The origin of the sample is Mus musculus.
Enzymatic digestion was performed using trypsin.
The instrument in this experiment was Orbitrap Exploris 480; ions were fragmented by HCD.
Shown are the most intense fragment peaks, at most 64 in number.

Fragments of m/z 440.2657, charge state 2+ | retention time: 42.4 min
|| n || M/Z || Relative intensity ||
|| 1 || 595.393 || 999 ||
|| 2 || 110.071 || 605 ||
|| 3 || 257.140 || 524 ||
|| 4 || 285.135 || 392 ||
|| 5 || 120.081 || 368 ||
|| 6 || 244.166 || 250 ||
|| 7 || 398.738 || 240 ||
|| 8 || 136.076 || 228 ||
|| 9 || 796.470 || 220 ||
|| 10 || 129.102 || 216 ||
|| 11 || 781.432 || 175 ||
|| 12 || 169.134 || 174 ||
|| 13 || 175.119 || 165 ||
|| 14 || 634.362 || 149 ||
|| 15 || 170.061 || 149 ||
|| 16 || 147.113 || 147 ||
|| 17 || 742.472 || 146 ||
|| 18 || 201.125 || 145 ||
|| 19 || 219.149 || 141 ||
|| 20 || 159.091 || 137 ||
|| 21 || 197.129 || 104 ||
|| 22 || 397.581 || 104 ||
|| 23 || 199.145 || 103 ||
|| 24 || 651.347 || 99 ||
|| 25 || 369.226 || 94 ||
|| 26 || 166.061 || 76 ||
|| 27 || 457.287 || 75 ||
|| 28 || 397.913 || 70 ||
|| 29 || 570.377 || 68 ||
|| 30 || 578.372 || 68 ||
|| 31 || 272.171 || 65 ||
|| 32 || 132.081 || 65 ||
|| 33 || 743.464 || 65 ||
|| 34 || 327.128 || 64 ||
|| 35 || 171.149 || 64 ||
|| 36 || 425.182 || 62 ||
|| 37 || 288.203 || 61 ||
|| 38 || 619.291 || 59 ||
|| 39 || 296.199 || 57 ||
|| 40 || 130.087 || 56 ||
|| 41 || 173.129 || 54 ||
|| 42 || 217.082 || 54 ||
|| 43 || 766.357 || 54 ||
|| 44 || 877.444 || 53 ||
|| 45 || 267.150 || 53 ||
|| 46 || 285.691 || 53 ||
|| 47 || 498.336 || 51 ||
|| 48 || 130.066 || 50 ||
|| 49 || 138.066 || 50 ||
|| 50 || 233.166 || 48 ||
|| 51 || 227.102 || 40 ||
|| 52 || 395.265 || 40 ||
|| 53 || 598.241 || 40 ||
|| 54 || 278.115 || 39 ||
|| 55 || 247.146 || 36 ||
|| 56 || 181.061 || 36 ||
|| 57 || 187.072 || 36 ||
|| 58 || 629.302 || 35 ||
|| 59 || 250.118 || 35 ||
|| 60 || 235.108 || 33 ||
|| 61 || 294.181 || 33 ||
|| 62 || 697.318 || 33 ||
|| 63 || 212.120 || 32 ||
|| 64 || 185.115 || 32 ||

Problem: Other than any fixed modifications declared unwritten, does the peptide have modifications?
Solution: No, none to report.

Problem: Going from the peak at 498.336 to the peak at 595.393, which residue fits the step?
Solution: Difference 97.057, in line with proline (P) (residue mass 97.053).

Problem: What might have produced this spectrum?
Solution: HFPPLLR
Reliability: 0.98

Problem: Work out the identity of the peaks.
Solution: 110.071 imm(H); 120.081 imm(F); 175.119 y1; 257.140 a2; 285.135 b2; 288.203 y2; 498.336 y4; 578.372 y5-NH3; 595.393 y5